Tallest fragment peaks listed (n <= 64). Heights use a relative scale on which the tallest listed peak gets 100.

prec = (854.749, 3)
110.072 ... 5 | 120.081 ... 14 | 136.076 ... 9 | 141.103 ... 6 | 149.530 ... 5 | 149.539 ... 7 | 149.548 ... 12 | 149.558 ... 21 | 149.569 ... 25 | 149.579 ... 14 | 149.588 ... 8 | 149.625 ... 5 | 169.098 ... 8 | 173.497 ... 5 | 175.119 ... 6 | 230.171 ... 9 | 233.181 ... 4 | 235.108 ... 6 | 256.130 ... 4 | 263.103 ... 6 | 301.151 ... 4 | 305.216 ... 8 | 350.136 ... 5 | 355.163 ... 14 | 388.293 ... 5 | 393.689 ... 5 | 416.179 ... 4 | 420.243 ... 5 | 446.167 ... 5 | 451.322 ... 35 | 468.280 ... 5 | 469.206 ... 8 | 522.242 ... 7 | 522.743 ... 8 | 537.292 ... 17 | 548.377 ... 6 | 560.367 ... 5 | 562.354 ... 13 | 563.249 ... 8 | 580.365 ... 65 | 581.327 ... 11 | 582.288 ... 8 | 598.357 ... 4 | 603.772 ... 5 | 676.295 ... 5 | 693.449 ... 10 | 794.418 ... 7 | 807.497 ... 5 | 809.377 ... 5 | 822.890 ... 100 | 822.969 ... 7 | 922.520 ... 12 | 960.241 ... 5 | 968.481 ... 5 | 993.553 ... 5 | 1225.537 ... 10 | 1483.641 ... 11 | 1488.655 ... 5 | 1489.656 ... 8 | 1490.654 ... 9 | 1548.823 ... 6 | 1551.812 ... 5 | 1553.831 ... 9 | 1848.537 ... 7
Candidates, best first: {"FDSNVSGQSSFGTSPAADNIEK(+304.21)": 0.99}
Modifications: a TMTpro tag on K22
Formula: C103[13C]7H169N27[15N]2O41
Monoisotopic mass: 2561.2206 Da
Explained intensity: 38%
Backbone bonds with an ion: 11 of 21
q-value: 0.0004
Protein: OCIA domain-containing protein 1 (Ociad1, Q9CRD0)
Position in protein: 134-155
Order taken from the database: F1-D2, N4-V5, S6-S10, F11-S14, P15-A16
Peak annotations:
110.072 ... 5 = ? | 120.081 ... 14 = immonium F | 136.076 ... 9 = ? | 141.103 ... 6 = ? | 149.530 ... 5 = ? | 149.539 ... 7 = ? | 149.548 ... 12 = ? | 149.558 ... 21 = ? | 149.569 ... 25 = ? | 149.579 ... 14 = ? | 149.588 ... 8 = ? | 149.625 ... 5 = ? | 169.098 ... 8 = ? | 173.497 ... 5 = ? | 175.119 ... 6 = ? | 230.171 ... 9 = ? | 233.181 ... 4 = ? | 235.108 ... 6 = a2 | 256.130 ... 4 = internal SPA | 263.103 ... 6 = b2 | 301.151 ... 4 = internal SNV | 305.216 ... 8 = intact tag | 350.136 ... 5 = b3 | 355.163 ... 14 = internal PAAD | 388.293 ... 5 = ? | 393.689 ... 5 = ? | 416.179 ... 4 = internal DSNV | 420.243 ... 5 = ? | 446.167 ... 5 = b4-H2O | 451.322 ... 35 = y1 | 468.280 ... 5 = ? | 469.206 ... 8 = internal PAADN | 522.242 ... 7 = ? | 522.743 ... 8 = ? | 537.292 ... 17 = ? | 548.377 ... 6 = ? | 560.367 ... 5 = ? | 562.354 ... 13 = y2-H2O | 563.249 ... 8 = b5 | 580.365 ... 65 = y2 | 581.327 ... 11 = y8²⁺ | 582.288 ... 8 = internal PAADNI | 598.357 ... 4 = ? | 603.772 ... 5 = ? | 676.295 ... 5 = ? | 693.449 ... 10 = y3 | 794.418 ... 7 = ? | 807.497 ... 5 = y4 | 809.377 ... 5 = ? | 822.890 ... 100 = ? | 822.969 ... 7 = ? | 922.520 ... 12 = y5 | 960.241 ... 5 = ? | 968.481 ... 5 = ? | 993.553 ... 5 = y6 | 1225.537 ... 10 = ? | 1483.641 ... 11 = ? | 1488.655 ... 5 = ? | 1489.656 ... 8 = ? | 1490.654 ... 9 = ? | 1548.823 ... 6 = ? | 1551.812 ... 5 = ? | 1553.831 ... 9 = y12 | 1848.537 ... 7 = ?

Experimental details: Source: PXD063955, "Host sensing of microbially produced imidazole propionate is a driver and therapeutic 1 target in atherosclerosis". The sample material stems from Mus musculus. Proteins were subjected to digestion with trypsin. The measurements used Orbitrap Fusion as the mass spectrometer and HCD for fragmentation.